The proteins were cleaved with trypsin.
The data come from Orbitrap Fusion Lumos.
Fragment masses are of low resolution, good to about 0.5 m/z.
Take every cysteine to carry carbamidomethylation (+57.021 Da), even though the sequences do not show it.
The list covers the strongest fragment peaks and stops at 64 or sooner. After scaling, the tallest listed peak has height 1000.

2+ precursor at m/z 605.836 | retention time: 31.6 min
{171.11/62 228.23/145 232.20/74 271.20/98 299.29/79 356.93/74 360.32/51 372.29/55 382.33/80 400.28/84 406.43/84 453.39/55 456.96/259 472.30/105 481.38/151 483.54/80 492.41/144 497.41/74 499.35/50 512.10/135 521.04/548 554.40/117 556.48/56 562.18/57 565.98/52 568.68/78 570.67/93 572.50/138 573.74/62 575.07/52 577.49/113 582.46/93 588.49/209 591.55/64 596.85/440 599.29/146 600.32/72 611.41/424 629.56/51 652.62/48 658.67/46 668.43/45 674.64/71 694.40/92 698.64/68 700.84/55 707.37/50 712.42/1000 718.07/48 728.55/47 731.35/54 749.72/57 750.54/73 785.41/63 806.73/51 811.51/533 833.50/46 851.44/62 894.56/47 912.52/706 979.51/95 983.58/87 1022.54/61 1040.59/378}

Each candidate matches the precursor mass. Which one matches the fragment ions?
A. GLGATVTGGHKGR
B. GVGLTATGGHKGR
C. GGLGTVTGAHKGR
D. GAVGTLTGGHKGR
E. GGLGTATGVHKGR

Option A: GLGATVTGGHKGR. Matches among the b and y ions: 24 for A, 12 for B, 10 for C, 15 for D and 11 for E.

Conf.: 0.99
Assignments:
| m/z | ion |
|---|---|
| 712.42 | y7 |
| 912.52 | y9 |
| 521.04 | y11++ |
| 811.51 | y8 |
| 596.85 | prec-H2O++ |
| 611.41 | y6 |
| 1040.59 | y11 |
| 456.96 | y9++ |
| 481.38 | b6-H2O or b11-H2O++ |
| 228.23 | b3 |
| 492.41 | y10++ |
| 554.40 | y5 |
| 577.49 | y12++ |
| 271.20 | a4 |
| 979.51 | b11 |
| 582.46 | b7-H2O |
| 694.40 | y7-H2O |
| 983.58 | y10 |
| 400.28 | b5 |
| 406.43 | y8++ |
| 382.33 | b5-H2O |
| 483.54 | y10-H2O++ |
| 299.29 | b4 |
| 497.41 | y4 |
| 356.93 | y7++ |
| 232.20 | y2 |
| 851.44 | b10 |
| 171.11 | b2 |
| 1022.54 | y11-H2O |
| 372.29 | a5 |
| 360.32 | y3 |
| 499.35 | b6 |
| 894.56 | y9-H2O |
| 833.50 | b10-H2O |